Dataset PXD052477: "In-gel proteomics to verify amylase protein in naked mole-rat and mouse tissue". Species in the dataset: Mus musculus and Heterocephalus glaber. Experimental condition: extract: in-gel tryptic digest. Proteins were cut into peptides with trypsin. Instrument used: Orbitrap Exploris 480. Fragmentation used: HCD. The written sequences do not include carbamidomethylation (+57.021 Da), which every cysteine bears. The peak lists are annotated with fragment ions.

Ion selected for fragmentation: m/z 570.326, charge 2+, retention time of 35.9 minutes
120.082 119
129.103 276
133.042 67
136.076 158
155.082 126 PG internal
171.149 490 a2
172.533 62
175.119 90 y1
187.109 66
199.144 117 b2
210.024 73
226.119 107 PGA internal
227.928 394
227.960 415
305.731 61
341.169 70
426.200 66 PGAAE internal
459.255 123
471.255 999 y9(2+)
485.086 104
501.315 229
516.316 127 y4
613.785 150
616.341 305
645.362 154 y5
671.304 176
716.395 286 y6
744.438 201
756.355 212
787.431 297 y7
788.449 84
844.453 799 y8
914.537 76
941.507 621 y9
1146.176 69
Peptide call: VVPGAAELVER, 0.99
Molecular formula: C50H86N14O16
Theoretical neutral mass: 1138.6346 Da
Bond coverage: 7 of 10
Neutral mass: 1138.637 Da
Stretches of unproven order: L8-E10